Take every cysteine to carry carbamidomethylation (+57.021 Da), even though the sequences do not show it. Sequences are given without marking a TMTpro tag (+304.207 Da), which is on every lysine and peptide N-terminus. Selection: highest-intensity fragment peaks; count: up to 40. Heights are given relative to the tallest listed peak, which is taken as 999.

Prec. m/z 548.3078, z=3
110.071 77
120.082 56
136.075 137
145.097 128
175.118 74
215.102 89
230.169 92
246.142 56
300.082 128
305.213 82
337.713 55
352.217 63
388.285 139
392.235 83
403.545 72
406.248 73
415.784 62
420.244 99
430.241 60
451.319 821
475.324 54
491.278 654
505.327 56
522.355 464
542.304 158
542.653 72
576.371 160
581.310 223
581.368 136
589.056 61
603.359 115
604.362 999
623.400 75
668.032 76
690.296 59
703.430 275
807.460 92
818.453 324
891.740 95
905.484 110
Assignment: ADIVDSDTAK (confident, 99%)
Modifications: only the fixed ones; Mass error: -3.3 ppm; Bonds covered: 8 of 9; Protein: Bridge-like lipid transfer protein family member 1 (BLTP1, Q2LD37); Protein's organism: Homo sapiens; Neutral mass: 1641.902 Da; Residues the ladder does not order: A1-D2
Fragment assignments: y1 (451.319) | y2 (522.355) | y3 (623.400) | b2 (491.278) | b3 (604.362) | b4 (703.430) | b5 (818.453) | b6 (905.484) | y2-NH3 (505.327) | y5-H2O (807.460) | a3 (576.371) | precursor-H2O(3+) (542.304) | int(VD) (215.102) | whole tag (305.213)

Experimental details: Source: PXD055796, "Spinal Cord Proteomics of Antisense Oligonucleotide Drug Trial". Sample origin: Homo sapiens. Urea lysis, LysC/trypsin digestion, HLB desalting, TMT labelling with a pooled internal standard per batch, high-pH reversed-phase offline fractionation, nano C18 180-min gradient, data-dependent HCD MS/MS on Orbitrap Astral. Recorded for this sample: run type: fraction series; material: spinal cord tissue; extract: high-pH reversed-phase peptide fraction; fraction: 54. Proteolysis: trypsin. Precursors were fragmented using HCD; instrument: Orbitrap Astral.